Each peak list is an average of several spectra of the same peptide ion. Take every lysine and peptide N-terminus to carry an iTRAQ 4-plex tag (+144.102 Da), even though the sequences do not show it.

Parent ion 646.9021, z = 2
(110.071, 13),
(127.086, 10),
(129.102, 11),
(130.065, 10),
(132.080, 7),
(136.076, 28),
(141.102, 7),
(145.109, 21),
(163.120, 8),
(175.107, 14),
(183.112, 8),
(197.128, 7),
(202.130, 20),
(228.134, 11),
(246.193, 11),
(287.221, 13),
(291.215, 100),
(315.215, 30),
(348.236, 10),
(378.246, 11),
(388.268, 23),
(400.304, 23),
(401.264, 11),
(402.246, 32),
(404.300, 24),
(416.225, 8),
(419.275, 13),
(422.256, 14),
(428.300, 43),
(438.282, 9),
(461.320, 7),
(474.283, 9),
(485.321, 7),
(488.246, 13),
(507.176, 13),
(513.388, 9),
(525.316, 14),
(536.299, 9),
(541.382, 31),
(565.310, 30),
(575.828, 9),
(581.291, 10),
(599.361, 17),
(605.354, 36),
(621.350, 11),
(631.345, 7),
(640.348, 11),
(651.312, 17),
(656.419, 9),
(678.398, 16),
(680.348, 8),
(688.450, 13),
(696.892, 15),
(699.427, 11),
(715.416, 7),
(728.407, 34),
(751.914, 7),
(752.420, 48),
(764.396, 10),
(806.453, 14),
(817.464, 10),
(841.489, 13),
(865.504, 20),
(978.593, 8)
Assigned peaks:
ion	m/z
y1	291.215
y2	419.275
y3	605.354
y4	752.420
y5	865.504
y6	978.593
b1	202.130
b2	315.215
b3	428.300
b4	541.382
b5	688.450
y2-H2O	401.264
y2-NH3	402.246
a2	287.221
a3	400.304
a4	513.388
tag ion	145.109
Hits:
1) GLLIFWQK, almost certain
Modifications: only the fixed ones; Chemical formula: C59[13C]6H101N13[15N]2O12; Monoisotopic mass: 1291.7896 Da; Explained intensity: 45%

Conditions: Source species: Plasmodium falciparum. Fragmentation method: HCD.